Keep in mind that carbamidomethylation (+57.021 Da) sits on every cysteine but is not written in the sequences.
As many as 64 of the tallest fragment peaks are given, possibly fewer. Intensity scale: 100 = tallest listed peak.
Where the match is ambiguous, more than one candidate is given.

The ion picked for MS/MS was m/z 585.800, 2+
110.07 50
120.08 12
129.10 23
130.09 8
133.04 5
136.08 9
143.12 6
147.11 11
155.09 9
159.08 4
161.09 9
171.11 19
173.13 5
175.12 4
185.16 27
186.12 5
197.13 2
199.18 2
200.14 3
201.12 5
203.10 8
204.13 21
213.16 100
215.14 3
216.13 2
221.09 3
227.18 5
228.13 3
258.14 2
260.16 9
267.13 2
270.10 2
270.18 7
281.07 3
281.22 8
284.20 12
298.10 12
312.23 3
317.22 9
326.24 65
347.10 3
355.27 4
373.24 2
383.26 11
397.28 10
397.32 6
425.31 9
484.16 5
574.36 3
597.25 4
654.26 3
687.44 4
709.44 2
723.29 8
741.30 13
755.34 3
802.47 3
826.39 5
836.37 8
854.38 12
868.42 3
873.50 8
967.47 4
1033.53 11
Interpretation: HCADLGSLLGK
Estimated probability: 0.99
Elemental formula: C49H83N15O16S
Calculated mass: 1169.5863 Da
Explained intensity: 39%
Bond coverage: 10 of 10
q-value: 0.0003
Protein's organism: Bos taurus
Measured neutral mass: 1169.585 Da
Termini: one end was not made by the enzyme
What each peak is: {"110.07": "H immonium", "129.10": "y1-H2O+", "130.09": "y1-NH3+", "133.04": "C(cam) immonium", "147.11": "y1+", "186.12": "y2-H2O+", "204.13": "y2+", "258.14": "internal-LGS", "270.10": "a2+", "284.20": "internal-LLG", "298.10": "b2+", "317.22": "y3+", "347.10": "internal-CAD", "484.16": "b4+", "574.36": "y6+", "597.25": "b5+", "654.26": "b6+", "687.44": "y7+", "723.29": "b7-H2O+", "741.30": "b7+", "802.47": "y8+", "826.39": "a8+", "836.37": "b8-H2O+", "854.38": "b8+", "873.50": "y9+", "967.47": "b9+", "1033.53": "y10+"}

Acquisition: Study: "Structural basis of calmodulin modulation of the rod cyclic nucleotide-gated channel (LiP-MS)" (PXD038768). Sample source (organism): Bos taurus. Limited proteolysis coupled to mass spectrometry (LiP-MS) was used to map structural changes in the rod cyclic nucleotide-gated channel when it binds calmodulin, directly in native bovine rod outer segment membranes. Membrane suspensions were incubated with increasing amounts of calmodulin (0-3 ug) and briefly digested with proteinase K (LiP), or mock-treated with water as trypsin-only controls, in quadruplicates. Proteolysis: trypsin. Acquisition details: instrument Orbitrap Exploris 480, fragmentation HCD.